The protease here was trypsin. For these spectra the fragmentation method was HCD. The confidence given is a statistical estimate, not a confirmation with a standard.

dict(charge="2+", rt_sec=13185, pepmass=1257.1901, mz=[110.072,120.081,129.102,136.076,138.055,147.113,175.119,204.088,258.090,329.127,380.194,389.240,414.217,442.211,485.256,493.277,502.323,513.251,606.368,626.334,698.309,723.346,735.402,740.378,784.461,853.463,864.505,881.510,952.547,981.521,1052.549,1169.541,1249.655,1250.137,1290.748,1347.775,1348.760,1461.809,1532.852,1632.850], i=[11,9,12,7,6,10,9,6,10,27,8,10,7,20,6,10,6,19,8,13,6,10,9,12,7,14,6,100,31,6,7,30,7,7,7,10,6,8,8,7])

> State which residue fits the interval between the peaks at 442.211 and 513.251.
The residue mass of alanine (A) is 71.037, which matches the gap of 71.040.

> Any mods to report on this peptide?
Yes. To report: carbamidomethylation on C2.

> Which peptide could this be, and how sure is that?
* PC(cam)AIALNIQANGPQIAPPNAILEK, probability 99%

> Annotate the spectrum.
y1	147.113
y3	389.240
y4	502.323
y7	784.461
y8	881.510
y9	952.547
y12	1290.748
y13	1347.775
y14	1461.809
y15	1532.852
b2	258.090
b3	329.127
b4	442.211
b5	513.251
b6	626.334
b7	740.378
b8	853.463
b9	981.521
b10	1052.549
b16	1632.850
y1-H2O	129.102
b7-NH3	723.346
a4	414.217
a5	485.256
int(APPN)	380.194
int(PPNAI)	493.277

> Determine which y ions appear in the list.
y1, y3, y4, y7, y8, y9, y12, y13, y14 and y15.

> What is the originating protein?
Ceramide synthase 6 (CERS6, Q6ZMG9), residues 62 to 85.

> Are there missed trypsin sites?
Missed sites: 0.